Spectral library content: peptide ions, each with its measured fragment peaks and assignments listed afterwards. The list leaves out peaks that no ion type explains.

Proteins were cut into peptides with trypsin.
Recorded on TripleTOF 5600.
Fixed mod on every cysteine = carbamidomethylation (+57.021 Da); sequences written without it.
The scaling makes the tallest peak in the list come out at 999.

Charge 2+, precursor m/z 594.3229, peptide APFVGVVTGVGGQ
120.082 234 immonium F
130.050 927 y1-17
147.076 966 y1
157.096 143 internal VG
169.096 242 b2
187.068 447 y2-17
204.097 385 y2
217.131 454 internal PF-28
244.096 233 y3-17
245.129 550 internal PF
261.119 999 y3
316.161 407 b3
360.187 179 y4
401.217 394 internal PFVG
417.210 274 y5
500.285 347 internal PFVGV
518.257 822 y6
543.327 596 a6
571.318 963 b6
617.325 526 y7
670.397 603 b7
753.432 107 b8-18
810.453 233 b9-18
828.455 461 b9
927.529 921 b10
984.539 312 b11
1041.573 349 b12
Chance of being right: 99%

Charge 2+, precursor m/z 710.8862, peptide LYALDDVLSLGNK
129.104 63 y1-18
136.078 431 immonium Y
147.115 45 y1
207.114 93 internal YA-28
235.110 64 internal YA
249.161 999 a2
261.158 102 y2
277.156 839 b2
318.180 264 y3
344.146 119 internal LDD
348.195 589 b3
431.260 176 y4
443.215 109 internal LDDV
461.280 98 b4
518.291 446 y5
631.379 337 y6
730.439 97 y7
790.391 68 b7
903.485 75 b8
943.471 32 y9-17
960.500 461 y9
1056.562 19 y10-17
1073.586 469 y10
1127.610 25 y11-17
1144.613 985 y11
1307.678 87 y12
Chance of being right: 99%

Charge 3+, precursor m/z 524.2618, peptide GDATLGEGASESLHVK
110.071 317 immonium H
145.061 141 a2
159.077 240 internal AS
173.056 232 b2
173.092 124 internal AT
187.073 218 internal DA
209.140 226 internal HV-28
237.137 275 internal HV
244.094 599 b3
327.128 446 b4-18
338.181 363 internal SLH
345.141 141 b4
383.239 399 y3
440.207 138 b5-18
496.326 161 y4
518.261 226 precursor-18^3
583.360 471 y5
683.312 147 b8-18
712.403 293 y6
754.346 54 b9-18
799.431 999 y7
852.445 33 y8-18
870.463 74 y8
910.479 41 y9-17
927.485 683 y9
1038.506 33 y10-18
1113.562 475 y11
1208.638 17 y12-18
1226.643 464 y12
1327.696 306 y13
1398.738 164 y14
Chance of being right: 99%

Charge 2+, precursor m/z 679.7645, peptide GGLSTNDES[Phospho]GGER
175.120 270 y1
228.136 616 b3
315.168 824 b4
418.206 999 y4
616.265 888 y6-98
829.270 308 y7
946.387 346 y9-98
1114.379 231 y10-17
Chance of being right: 98%

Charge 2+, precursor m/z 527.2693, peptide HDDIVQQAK
110.073 487 immonium H
129.101 30 y1-18
130.085 52 y1-17
147.113 75 y1
201.125 37 y2-17
229.119 45 internal DI
253.091 313 b2
329.186 75 y3-17
346.210 52 y3
350.110 211 b3-18
368.119 291 b3
453.205 94 a4
456.258 55 y4-18
474.260 22 y4
481.200 259 b4
552.279 37 a5
580.265 143 b5
708.333 75 b6
836.392 45 b7
907.413 15 b8
916.488 185 y8
1053.531 999 precursor
Chance of being right: 99%